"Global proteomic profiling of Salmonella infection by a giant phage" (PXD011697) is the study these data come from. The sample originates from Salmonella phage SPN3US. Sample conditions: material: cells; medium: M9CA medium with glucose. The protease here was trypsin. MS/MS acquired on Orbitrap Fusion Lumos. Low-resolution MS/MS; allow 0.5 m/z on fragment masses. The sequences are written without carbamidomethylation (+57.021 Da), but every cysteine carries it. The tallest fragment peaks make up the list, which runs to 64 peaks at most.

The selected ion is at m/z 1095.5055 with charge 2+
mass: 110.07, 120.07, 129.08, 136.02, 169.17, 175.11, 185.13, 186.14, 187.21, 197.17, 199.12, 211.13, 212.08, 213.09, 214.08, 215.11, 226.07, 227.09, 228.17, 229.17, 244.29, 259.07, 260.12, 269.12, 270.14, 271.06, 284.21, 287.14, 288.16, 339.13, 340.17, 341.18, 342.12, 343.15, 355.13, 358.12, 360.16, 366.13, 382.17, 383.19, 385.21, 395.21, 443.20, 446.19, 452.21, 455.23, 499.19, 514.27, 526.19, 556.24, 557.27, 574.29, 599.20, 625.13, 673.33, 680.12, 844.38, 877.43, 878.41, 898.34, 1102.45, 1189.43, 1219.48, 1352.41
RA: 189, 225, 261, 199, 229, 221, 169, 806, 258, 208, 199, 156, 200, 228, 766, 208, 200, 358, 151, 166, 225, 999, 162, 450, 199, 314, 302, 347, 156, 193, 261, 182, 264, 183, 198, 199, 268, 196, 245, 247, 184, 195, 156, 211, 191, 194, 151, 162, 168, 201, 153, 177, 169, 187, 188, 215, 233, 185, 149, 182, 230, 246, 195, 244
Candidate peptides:
1. NVGIDPEIYSGFAFGMGMER, 0.90
Molecular formula: C97H144N24O30S2; Calculated monoisotopic mass: 2188.9922 Da; Intensity explained: 28%; Cleavages seen: 9 of 19; Neutral mass: 2188.996 Da; Residues whose order the peaks leave open: N1-V2, I4-D5, P6-I8, G11-F12, A13-F14, G15-E19
Annotation: a2 = 186.14; b2 = 214.08; y2-NH3 = 287.14; b3 = 271.06; y11 = 1189.43; y12 = 1352.41; y10 = 1102.45; immonium F = 120.07; y1 = 175.11; y6 = 680.12; immonium Y = 136.02; b4-H2O = 366.13; y8 = 898.34; b5 = 499.19